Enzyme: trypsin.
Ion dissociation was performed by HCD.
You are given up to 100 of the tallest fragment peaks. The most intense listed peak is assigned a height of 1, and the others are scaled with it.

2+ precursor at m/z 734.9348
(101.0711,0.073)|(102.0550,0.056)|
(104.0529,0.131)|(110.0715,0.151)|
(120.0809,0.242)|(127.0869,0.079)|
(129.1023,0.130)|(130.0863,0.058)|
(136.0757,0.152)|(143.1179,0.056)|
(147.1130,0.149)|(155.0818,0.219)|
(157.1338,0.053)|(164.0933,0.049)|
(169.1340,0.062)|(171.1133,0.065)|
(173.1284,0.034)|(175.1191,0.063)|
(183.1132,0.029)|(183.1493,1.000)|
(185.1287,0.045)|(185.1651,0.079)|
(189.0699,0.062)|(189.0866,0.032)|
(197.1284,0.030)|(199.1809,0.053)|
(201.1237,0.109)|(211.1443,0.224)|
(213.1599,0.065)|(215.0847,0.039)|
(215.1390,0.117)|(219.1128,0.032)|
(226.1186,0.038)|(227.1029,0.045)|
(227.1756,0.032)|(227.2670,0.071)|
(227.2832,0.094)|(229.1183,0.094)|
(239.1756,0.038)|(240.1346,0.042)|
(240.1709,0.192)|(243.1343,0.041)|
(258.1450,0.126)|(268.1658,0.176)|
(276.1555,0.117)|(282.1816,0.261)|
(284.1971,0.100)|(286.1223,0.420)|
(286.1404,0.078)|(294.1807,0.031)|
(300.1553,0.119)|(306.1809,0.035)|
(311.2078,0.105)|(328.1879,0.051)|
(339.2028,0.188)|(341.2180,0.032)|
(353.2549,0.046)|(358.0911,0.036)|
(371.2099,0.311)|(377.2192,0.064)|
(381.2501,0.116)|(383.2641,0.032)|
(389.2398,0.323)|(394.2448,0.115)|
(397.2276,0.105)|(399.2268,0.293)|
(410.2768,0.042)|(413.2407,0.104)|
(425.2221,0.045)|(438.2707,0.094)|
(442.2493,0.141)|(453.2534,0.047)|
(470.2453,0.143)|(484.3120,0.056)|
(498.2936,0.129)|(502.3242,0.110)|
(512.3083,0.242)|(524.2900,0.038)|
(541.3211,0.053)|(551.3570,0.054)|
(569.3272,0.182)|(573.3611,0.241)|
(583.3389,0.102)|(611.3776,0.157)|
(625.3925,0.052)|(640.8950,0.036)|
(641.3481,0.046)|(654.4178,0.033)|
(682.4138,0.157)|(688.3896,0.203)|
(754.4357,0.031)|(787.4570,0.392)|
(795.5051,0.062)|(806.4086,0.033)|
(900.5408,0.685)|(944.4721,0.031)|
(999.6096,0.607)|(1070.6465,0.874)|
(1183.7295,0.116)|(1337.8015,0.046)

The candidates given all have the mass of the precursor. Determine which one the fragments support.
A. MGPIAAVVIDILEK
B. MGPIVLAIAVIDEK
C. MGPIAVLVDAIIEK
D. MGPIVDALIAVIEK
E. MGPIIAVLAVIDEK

Select C (MGPIAVLVDAIIEK). Matches (b and y ions) = 12 for A, 9 for B, 16 for C, 9 for D and 10 for E.

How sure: 0.90
Assigned peaks: 1070.6465 is y10, 900.5408 is y8, 999.6096 is y9, 286.1223 is b3, 787.4570 is y7, 389.2398 is y3, 399.2268 is internal-LVDA, 282.1816 is internal-PIA, 573.3611 is y5, 688.3896 is y6, 339.2028 is internal-GPIA, 268.1658 is internal-GPI, 147.1130 is y1, 470.2453 is b5, 442.2493 is a5, 104.0529 is imm. M, 129.1023 is y1-H2O, 258.1450 is y2-H2O, 300.1553 is internal-DAI, 276.1555 is y2, 381.2501 is internal-PIAV, 1183.7295 is y11, 502.3242 is y4, 413.2407 is internal-DAII, 284.1971 is internal-IAV, 286.1404 is internal-VDA, 189.0699 is b2, 130.0863 is y1-NH3, 484.3120 is y4-H2O, 102.0550 is imm. E, 328.1879 is internal-LVD, 1337.8015 is y13, 640.8950 is y12²⁺, 383.2641 is internal-AVLV